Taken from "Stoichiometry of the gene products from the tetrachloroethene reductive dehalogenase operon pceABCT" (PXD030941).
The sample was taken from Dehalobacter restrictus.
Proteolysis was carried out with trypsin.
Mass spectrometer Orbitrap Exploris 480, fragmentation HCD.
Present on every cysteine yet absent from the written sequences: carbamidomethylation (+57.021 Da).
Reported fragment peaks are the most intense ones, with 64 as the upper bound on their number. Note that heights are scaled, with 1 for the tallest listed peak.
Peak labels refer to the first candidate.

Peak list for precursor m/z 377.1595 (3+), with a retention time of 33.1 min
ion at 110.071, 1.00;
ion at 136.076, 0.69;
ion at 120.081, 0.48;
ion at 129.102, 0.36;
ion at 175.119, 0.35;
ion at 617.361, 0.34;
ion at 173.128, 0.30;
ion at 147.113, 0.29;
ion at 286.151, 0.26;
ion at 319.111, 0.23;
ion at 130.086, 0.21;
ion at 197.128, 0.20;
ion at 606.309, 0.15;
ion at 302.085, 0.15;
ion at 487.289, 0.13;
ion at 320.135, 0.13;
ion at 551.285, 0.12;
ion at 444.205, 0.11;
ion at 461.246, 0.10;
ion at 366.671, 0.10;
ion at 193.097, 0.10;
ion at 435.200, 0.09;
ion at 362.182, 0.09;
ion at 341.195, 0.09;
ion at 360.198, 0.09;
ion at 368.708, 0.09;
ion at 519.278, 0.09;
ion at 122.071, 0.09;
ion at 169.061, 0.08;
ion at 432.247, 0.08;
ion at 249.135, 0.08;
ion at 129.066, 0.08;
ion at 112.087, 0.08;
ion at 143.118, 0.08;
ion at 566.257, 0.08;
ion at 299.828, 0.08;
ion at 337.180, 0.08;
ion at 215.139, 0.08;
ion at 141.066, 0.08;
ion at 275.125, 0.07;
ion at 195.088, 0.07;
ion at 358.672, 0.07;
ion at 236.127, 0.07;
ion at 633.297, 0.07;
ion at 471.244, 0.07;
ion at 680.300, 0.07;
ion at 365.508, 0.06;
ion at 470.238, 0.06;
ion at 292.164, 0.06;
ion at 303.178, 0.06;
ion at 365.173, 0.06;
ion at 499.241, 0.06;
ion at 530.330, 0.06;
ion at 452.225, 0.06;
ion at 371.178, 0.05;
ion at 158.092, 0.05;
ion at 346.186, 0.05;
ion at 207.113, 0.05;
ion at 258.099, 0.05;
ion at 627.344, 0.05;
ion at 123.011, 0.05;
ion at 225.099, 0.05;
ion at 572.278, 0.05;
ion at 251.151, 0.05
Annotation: 110.071 immonium H | 129.102 y1-H2O | 130.086 y1-NH3 | 136.076 immonium Y | 147.113 y1 | 169.061 b2-H2O | 341.195 y3 | 452.225 y4-H2O | 470.238 y4 | 633.297 y5
Suggested sequence: EGYM[Oxidation]YEGHK (highly likely, 95%)
Formula: C49H68N12O17S
Monoisotopic mass: 1128.4546 Da
Precursor mass error: +1.8 ppm
Matched intensity: 33%
From protein: Isoleucine--tRNA ligase (ileS, A0A857DG91)
Protein's organism: Dehalobacter restrictus
Residues whose order the peaks leave open: E1-M4, G7-H8